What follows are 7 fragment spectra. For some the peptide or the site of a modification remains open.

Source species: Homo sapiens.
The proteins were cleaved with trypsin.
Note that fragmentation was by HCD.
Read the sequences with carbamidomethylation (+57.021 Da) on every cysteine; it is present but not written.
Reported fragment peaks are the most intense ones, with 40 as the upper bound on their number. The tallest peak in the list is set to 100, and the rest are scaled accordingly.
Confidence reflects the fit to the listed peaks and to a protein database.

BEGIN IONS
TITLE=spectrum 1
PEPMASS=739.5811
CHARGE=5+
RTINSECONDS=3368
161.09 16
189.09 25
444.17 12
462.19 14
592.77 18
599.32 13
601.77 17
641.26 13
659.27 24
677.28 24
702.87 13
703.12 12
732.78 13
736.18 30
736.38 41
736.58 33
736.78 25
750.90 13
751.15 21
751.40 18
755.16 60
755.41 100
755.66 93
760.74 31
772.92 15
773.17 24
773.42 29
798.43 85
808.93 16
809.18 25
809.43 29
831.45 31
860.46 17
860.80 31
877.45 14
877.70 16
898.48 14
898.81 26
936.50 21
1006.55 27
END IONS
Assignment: TSGSEGSAPINNSVISVDYKSFKATWTEVVHINR (90%)
Mods: none
Calculated mass: 3692.8435 Da
Fragment assignments:
mz,ion
161.09,a2
189.09,b2
444.17,b5-H2O
462.19,b5
659.27,b8-H2O
677.28,b8
736.18,prec-NH3⁵⁺
736.38,prec-NH3⁵⁺ isotope
736.58,prec-NH3⁵⁺ 2nd isotope
736.78,prec-NH3⁵⁺ 3rd isotope
760.74,y19³⁺
798.43,y20³⁺
831.45,y21³⁺
860.46,y22³⁺
860.80,y22³⁺ isotope
898.48,y23³⁺
898.81,y23³⁺ isotope
936.50,y24³⁺
1006.55,y26³⁺

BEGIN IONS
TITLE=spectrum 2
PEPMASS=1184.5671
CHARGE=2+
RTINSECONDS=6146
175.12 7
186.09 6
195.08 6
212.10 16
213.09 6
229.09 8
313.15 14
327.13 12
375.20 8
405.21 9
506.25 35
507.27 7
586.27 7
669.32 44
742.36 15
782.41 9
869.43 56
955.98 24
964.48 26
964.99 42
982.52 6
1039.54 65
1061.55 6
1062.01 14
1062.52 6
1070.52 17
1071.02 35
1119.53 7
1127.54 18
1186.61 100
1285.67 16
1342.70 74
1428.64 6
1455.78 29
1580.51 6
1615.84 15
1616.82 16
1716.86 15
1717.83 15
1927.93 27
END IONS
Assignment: [Carbamyl]-ANPDPNTCLGVFGLSLYTTER (99%)
Mods: carbamylation on the N-terminus
Calculated mass: 2367.1165 Da
Fragment assignments:
mz,ion
175.12,y1
212.10,int NP
213.09,int PD
229.09,b2
313.15,int PNT
327.13,int NPD
405.21,y3
506.25,y4
586.27,int PNTCL
669.32,y5
782.41,y6
869.43,y7
955.98,y17-NH3²⁺
964.48,y17²⁺
964.99,y17²⁺ isotope
982.52,y8
1039.54,y9
1062.01,y19-NH3²⁺
1070.52,y19²⁺
1071.02,y19²⁺ isotope
1127.54,y20²⁺
1186.61,y10
1285.67,y11
1342.70,y12
1455.78,y13
1716.86,y15

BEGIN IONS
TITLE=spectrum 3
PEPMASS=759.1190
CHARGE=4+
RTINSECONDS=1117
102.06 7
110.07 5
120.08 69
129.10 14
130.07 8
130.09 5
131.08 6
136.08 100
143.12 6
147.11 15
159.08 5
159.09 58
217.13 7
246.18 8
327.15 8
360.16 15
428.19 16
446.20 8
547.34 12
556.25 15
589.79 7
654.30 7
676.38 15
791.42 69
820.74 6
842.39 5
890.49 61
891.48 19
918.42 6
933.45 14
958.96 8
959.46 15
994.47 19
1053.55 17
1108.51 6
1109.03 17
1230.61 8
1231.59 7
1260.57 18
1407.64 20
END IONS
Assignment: GTWTQPFDLASTREENFYVDETTVVK (90%)
Mods: none
Calculated mass: 3032.4403 Da
Fragment assignments:
mz,ion
102.06,imm. E
120.08,imm. F
129.10,y1-H2O
130.09,y1-NH3
131.08,a2
136.08,imm. Y
147.11,y1
159.08,b2
159.09,imm. W
246.18,y2
327.15,b3-H2O
360.16,int PFD
428.19,b4-H2O
446.20,b4
547.34,y5
556.25,b5-H2O
654.30,b6-NH3
676.38,y6
791.42,y7
820.74,y21³⁺
890.49,y8
958.96,y16²⁺
959.46,y16²⁺ isotope
994.47,y17²⁺
1053.55,y9
1230.61,y21²⁺

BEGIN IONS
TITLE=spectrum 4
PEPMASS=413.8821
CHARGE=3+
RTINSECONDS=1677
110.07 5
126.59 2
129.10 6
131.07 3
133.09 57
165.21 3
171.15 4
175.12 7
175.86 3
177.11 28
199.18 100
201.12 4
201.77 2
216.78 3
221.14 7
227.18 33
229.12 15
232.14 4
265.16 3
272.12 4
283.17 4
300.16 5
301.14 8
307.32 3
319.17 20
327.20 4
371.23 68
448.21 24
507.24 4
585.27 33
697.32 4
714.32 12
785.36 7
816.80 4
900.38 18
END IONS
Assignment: ILLDAQ[Deamidated]HESGR (99%)
Mods: deamidation on Q6
Calculated mass: 1238.6255 Da
Fragment assignments:
mz,ion
110.07,imm. H
175.12,y1
199.18,a2
201.12,int LD-CO
227.18,b2
229.12,int LD
232.14,y2
300.16,int LDA
319.17,y3
448.21,y4
507.24,y9²⁺
585.27,y5
714.32,y6
785.36,y7
900.38,y8

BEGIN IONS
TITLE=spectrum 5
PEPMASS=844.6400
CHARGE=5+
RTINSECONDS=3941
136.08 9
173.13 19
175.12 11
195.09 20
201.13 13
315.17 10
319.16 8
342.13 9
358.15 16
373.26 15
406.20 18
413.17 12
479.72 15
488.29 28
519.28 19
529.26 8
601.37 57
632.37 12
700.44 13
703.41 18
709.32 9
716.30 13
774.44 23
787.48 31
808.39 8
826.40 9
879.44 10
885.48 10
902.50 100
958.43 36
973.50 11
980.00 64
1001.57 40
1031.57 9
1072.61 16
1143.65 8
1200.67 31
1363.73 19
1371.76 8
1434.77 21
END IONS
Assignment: [Carbamyl]-IQKLLQDFFNGKELNKSINPDEAVAYGAAVQAAILSGDK (90%)
Mods: carbamylation on the N-terminus
Calculated mass: 4218.1961 Da
Fragment assignments:
mz,ion
136.08,imm. Y
173.13,int SI-CO
195.09,y4-NH3²⁺
201.13,int SI
315.17,int GKE
319.16,y3
342.13,int PDE
406.20,y4
413.17,int PDEA
519.28,y5
632.37,y6
703.41,y7
774.44,y8
885.48,y9-NH3
902.50,y9
973.50,y20²⁺
1001.57,y10
1072.61,y11
1143.65,y12
1200.67,y13
1363.73,y14
1434.77,y15

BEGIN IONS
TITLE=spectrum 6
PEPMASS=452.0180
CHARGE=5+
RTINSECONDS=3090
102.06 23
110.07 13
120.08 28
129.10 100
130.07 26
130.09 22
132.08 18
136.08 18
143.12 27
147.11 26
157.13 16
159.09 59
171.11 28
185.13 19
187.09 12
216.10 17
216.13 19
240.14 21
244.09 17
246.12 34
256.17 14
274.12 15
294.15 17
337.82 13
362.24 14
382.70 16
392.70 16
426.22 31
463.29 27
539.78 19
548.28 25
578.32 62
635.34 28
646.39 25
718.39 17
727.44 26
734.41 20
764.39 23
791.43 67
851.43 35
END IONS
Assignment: N[Deamidated]QQDDGKMFIGGLSWDTSKK (70%) or NQ[Deamidated]QDDGKMFIGGLSWDTSKK (15%)
Fragment assignments (top candidate):
mz,ion
120.08,imm. F
129.10,y1-H2O
130.09,y1-NH3
147.11,y1
159.09,imm. W
216.10,a2
244.09,b2
362.24,y3
382.70,y6²⁺
426.22,y7²⁺
463.29,y4
539.78,y10²⁺
578.32,y5
764.39,y6
851.43,y7

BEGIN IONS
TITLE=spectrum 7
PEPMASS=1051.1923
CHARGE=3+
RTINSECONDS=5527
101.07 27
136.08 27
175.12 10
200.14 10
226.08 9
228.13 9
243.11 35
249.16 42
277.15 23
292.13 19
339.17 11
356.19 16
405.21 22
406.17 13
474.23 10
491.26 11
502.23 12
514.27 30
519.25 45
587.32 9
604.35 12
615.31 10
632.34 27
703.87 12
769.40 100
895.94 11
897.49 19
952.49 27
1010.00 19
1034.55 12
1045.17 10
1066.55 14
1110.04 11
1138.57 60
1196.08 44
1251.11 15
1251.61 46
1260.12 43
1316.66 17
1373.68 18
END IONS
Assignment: IYQNIQDGSLDLNAAESGVQHKPSAPQGGR isolated at M+1 (90%)
Mods: none
Calculated mass: 3149.5490 Da
Fragment assignments:
mz,ion
101.07,imm. Q
136.08,imm. Y
175.12,y1
200.14,int NI-CO
228.13,int NI
243.11,int QN
249.16,a2
277.15,b2
292.13,int YQ
356.19,int QNI
405.21,b3
406.17,int YQN
491.26,a4
502.23,b4-NH3
514.27,y5
519.25,b4
615.31,b5-NH3
632.34,b5
769.40,y8
897.49,y9
952.49,y19²⁺
1010.00,y20²⁺
1034.55,y10
1045.17,prec-NH3³⁺
1066.55,y21²⁺
1138.57,y23²⁺
1196.08,y24²⁺
1251.11,y25-H2O²⁺
1251.61,y25-NH3²⁺
1260.12,y25²⁺
1316.66,y26²⁺
1373.68,y27²⁺